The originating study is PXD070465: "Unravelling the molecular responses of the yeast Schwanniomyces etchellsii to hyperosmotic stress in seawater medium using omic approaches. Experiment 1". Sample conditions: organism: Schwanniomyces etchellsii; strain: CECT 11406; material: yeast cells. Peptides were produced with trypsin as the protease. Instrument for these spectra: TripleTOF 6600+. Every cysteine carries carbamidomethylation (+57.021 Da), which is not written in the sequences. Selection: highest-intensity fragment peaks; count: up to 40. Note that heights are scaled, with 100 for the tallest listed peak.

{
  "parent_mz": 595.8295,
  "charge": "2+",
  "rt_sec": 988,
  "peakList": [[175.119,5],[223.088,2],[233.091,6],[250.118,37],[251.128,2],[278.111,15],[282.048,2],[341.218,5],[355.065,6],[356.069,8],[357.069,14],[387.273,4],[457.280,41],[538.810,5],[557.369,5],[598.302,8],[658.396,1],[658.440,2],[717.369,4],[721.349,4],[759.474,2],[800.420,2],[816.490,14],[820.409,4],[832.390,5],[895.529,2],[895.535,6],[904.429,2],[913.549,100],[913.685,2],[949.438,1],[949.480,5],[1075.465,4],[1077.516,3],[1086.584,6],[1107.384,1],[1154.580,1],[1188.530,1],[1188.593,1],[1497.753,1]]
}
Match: NYPGTTAVLVR - high
Modified residues: none
Elemental formula: C53H87N15O16
Mass error: -0.9 ppm
Observed mass: 1189.644 Da
Order taken from the database: T5-V8, L9-V10
Fragment annotation: 175.12 (y1), 387.27 (y3), 759.47 (y7), 816.49 (y8), 913.55 (y9), 457.28 (y9++), 538.81 (y10++), 278.11 (b2), 895.54 (y9-H2O), 250.12 (a2)